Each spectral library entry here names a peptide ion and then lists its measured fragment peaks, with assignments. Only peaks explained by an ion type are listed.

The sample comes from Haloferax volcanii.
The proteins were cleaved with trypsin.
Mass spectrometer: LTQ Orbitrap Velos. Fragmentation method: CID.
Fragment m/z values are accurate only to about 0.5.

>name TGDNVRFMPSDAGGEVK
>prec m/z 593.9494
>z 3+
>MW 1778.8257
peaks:
430.4 8046 y9(2+)
452.4 2893 b8-H2O(2+)
461.4 2810 b8(2+)
489.4 1831 y5
496.0 904 y10(2+)
510.1 978 b9(2+)
560.4 1550 y6
561.3 769 y6 iso1
643.4 1179 b6
646.6 1003 b12(2+)
647.6 2751 y12(2+)
697.3 804 y13(2+)
762.5 2023 y8
763.6 849 y8 iso1
772.5 659 b7-H2O
790.6 634 b7
811.7 3647 y15(2+)
840.1 1698 y16(2+)
859.6 9999 y9
860.6 4060 y9 iso1
921.6 4685 b8
922.6 2392 b8 iso1
Confidence in the match: very high

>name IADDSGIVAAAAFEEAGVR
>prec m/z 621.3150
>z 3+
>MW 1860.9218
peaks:
331.3 4694 y3
402.4 2959 y4
422.2 2810 b9(2+)
457.4 4318 b10(2+)
492.8 6816 b11(2+)
528.6 4775 b12(2+)
531.5 3733 y5
660.5 8398 y6
672.4 3325 b7
731.1 3235 b15(2+)
766.8 9140 b16(2+)
771.6 3015 b8
789.5 1839 y7-H2O
795.2 4907 b17(2+)
807.6 9955 y7
808.5 2456 y7 iso1
839.7 3835 y17(2+)
842.5 1527 b9
844.7 9999 b18(2+)
878.5 3676 y8
913.5 2370 b10
949.6 1286 y9
984.8 3427 b11
985.7 1451 b11 iso1
1055.7 3535 b12
Confidence in the match: very high